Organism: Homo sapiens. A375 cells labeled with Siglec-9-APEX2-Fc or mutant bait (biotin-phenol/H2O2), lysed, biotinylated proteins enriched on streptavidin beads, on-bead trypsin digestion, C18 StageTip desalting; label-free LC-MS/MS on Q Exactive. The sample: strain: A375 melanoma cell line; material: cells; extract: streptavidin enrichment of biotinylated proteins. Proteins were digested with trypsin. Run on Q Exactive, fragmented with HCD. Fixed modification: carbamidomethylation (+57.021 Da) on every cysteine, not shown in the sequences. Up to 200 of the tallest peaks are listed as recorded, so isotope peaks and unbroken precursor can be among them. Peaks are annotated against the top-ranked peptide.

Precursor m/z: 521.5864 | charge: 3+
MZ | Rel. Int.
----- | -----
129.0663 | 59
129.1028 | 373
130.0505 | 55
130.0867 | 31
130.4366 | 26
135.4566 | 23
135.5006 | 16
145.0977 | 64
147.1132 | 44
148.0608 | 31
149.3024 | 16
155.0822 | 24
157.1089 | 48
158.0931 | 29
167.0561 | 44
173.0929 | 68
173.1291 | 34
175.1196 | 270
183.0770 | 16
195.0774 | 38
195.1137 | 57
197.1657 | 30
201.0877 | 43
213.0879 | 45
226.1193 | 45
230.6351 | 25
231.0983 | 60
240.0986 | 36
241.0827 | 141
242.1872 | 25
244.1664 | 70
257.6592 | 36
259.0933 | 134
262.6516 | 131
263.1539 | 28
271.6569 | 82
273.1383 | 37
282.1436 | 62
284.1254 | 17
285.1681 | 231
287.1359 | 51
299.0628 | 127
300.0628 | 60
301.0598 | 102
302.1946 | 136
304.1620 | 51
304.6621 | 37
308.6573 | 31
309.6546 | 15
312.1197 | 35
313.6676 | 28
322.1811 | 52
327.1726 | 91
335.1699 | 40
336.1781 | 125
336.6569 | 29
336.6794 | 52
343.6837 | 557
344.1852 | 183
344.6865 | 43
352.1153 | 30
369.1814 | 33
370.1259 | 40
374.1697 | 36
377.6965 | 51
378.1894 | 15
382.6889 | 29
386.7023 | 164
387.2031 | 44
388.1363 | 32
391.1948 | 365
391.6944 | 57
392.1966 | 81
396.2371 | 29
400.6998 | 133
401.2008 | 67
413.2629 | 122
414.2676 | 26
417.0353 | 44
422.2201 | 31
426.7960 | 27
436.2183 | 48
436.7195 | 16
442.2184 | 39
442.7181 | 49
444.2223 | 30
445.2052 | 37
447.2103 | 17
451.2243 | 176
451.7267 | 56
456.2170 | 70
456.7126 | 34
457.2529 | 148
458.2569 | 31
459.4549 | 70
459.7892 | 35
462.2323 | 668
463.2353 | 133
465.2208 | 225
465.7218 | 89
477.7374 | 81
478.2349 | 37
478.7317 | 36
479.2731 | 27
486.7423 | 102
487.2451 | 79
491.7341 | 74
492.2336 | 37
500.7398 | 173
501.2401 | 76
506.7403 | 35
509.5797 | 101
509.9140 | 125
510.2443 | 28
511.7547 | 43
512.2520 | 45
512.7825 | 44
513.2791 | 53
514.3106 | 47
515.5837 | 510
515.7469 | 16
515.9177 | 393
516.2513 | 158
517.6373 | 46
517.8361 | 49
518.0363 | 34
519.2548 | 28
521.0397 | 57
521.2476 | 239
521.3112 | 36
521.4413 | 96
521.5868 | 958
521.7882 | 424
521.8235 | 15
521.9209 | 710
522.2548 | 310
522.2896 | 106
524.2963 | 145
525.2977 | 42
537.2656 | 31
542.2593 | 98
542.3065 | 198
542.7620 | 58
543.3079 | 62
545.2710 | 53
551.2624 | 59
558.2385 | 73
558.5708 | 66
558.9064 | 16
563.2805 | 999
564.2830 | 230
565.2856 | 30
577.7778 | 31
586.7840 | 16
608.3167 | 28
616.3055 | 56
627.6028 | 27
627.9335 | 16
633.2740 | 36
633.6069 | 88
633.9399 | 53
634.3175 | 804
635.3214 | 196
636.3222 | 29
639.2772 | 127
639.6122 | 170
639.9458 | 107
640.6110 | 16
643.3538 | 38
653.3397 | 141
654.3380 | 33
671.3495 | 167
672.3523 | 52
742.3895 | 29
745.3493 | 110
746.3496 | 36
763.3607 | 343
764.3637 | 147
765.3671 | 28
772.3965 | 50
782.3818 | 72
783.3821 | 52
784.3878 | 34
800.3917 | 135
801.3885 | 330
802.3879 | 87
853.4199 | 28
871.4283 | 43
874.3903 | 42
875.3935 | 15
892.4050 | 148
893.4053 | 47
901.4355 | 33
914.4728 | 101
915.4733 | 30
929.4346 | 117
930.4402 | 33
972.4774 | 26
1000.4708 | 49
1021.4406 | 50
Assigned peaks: [(175.1196, "y1"), (304.1620, "y2"), (391.1948, "y3"), (462.2323, "y4"), (563.2805, "y5"), (282.1436, "y5++"), (634.3175, "y6"), (763.3607, "y7"), (892.4050, "y8"), (1021.4406, "y9"), (285.1681, "b2"), (413.2629, "b3"), (542.3065, "b4"), (271.6569, "b4++"), (671.3495, "b5"), (336.1781, "b5++"), (800.3917, "b6"), (400.6998, "b6++"), (929.4346, "b7"), (465.2208, "b7++"), (1000.4708, "b8"), (500.7398, "b8++"), (551.2624, "b9++"), (586.7840, "b10++"), (157.1089, "y1-H2O"), (158.0931, "y1-NH3"), (287.1359, "y2-NH3"), (374.1697, "y3-NH3"), (444.2223, "y4-H2O"), (445.2052, "y4-NH3"), (545.2710, "y5-H2O"), (273.1383, "y5-H2O++"), (616.3055, "y6-H2O"), (308.6573, "y6-H2O++"), (745.3493, "y7-H2O"), (874.3903, "y8-H2O"), (396.2371, "b3-NH3"), (524.2963, "b4-H2O"), (262.6516, "b4-H2O++"), (653.3397, "b5-H2O"), (327.1726, "b5-H2O++"), (782.3818, "b6-H2O"), (456.2170, "b7-H2O++"), (456.7126, "b7-NH3++"), (491.7341, "b8-H2O++"), (542.2593, "b9-H2O++"), (577.7778, "b10-H2O++"), (514.3106, "a4"), (643.3538, "a5"), (772.3965, "a6"), (901.4355, "a7"), (972.4774, "a8"), (515.5837, "parent-H2O+++"), (521.5868, "parent+++"), (145.0977, "internal AT-CO"), (155.0822, "internal AT-H2O"), (173.0929, "internal AT"), (183.0770, "internal EA-H2O"), (201.0877, "internal EA"), (231.0983, "internal EE-CO"), (241.0827, "internal EE-H2O"), (259.0933, "internal EE"), (370.1259, "internal EEE-H2O"), (388.1363, "internal EEE"), (263.1539, "b4-H2O++ iso1"), (336.6794, "b5++ iso1"), (392.1966, "y3 iso1"), (401.2008, "b6++ iso1"), (414.2676, "b3 iso1"), (463.2353, "y4 iso1"), (465.7218, "b7++ iso1"), (492.2336, "b8-H2O++ iso1"), (501.2401, "b8++ iso1"), (515.9177, "parent-H2O+++ iso1"), (516.2513, "parent-H2O+++ iso2"), (521.9209, "parent+++ iso1"), (522.2548, "parent+++ iso2"), (525.2977, "b4-H2O iso1"), (542.7620, "b9-H2O++ iso1"), (543.3079, "b4 iso1"), (564.2830, "y5 iso1"), (565.2856, "y5 iso2"), (635.3214, "y6 iso1"), (636.3222, "y6 iso2"), (654.3380, "b5-H2O iso1"), (672.3523, "b5 iso1"), (746.3496, "y7-H2O iso1"), (764.3637, "y7 iso1"), (765.3671, "y7 iso2"), (783.3821, "b6-H2O iso1"), (784.3878, "b6-H2O iso2"), (875.3935, "y8-H2O iso1"), (893.4053, "y8 iso1"), (930.4402, "b7 iso1")]
Proposed sequence: RQKEEEEATASER, confident
Mods: none
Elemental formula: C61H103N21O27
Precursor mass error: +2.6 ppm
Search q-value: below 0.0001
From protein: G patch domain-containing protein 4 (GPATCH4, Q5T3I0)
Neutral mass: 1561.737 Da
Order taken from the database: R1-Q2